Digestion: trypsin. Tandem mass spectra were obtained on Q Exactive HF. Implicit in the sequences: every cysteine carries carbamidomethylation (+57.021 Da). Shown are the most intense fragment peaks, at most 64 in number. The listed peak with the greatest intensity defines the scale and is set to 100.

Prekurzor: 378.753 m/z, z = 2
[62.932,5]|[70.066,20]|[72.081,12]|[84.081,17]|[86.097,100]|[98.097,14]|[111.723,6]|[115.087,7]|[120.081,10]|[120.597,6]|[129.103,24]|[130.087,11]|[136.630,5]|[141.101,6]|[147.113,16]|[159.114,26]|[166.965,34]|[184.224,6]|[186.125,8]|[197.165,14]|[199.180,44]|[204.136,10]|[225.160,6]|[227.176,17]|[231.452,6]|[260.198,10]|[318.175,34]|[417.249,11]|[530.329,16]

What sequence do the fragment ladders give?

The uncharged mass of the precursor at m/z 378.753 (2+) is 755.491 Da.

Beginning at water plus a proton (19.018), read the y ions from the C-terminus:
y1 147.113: +128.095 = K
y2 204.136: +57.023 = G
y(n) 318.175: +114.039 = maybe N, or G + G
y(n) 417.249: +99.074 = V
y(n) 530.329: +113.080 = L/I
Beyond the last y ion, up to the whole peptide (MH+): 226.17 = maybe L/I + L/I

Reading, N- to C-terminus: (226.17 Da)LV(114.039 Da)GK (unresolved stretches are given as masses). Leu and Ile weigh the same, so both are written L.

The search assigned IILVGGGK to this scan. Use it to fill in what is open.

II accounts for the 226.17 gap (calc. 226.168).
GG accounts for the 114.039 gap (calc. 114.043).
Whole peptide: calculated 755.491 Da, measured 755.491.

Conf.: almost certain, 98%
Explained peaks:
Imm-V: 72.081
Imm-K-NH3: 84.081
Imm-L/I: 86.097
y1-H2O: 129.103
y1-NH3: 130.087
y1: 147.113
y2-H2O: 186.125
a2: 199.180
y2: 204.136
b2: 227.176
y4: 318.175
y5: 417.249
y6: 530.329